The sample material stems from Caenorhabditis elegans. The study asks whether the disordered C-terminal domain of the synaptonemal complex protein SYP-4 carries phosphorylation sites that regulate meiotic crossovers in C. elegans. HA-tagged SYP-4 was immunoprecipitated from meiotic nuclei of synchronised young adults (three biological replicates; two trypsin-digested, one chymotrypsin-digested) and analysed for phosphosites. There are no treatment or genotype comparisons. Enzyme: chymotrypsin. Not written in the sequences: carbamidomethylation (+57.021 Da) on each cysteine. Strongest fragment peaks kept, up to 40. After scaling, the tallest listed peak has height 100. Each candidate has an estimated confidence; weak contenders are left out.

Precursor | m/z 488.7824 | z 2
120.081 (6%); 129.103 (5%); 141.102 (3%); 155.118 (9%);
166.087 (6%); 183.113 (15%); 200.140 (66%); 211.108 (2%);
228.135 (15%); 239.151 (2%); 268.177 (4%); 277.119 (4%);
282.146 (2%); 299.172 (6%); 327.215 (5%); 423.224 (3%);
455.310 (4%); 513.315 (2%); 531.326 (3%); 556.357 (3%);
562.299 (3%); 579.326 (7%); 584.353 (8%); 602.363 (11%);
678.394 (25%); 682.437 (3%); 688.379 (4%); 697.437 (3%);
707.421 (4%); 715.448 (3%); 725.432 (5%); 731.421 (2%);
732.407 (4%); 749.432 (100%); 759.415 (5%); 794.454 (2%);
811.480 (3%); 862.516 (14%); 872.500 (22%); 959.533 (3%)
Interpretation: NLAVRKEF - 0.99
Mods: none
Calculated monoisotopic mass: 975.5502 Da
Precursor error: +0.1 ppm
Bond coverage: 7 of 7
Protein: Probable isocitrate dehydrogenase [NAD] subunit alpha, mitochondrial (idha-1, Q93714)
Protein positions: 104-111
Observed mass: 975.550 Da
Assigned peaks:
* 120.08 = F immonium
* 166.09 = y(1)
* 200.14 = a(2)
* 211.11 = b(2)-NH3
* 228.14 = b(2)
* 277.12 = y(2)-H2O
* 282.15 = b(3)-NH3
* 299.17 = b(3)
* 327.22 = internal-AVR
* 423.22 = y(3)
* 455.31 = internal-AVRK
* 513.32 = internal-VRKE
* 562.30 = y(4)-NH3
* 579.33 = y(4)
* 678.39 = y(5)
* 682.44 = b(6)
* 731.42 = y(6)-H2O
* 732.41 = y(6)-NH3
* 749.43 = y(6)
* 794.45 = b(7)-NH3
* 811.48 = b(7)
* 862.52 = y(7)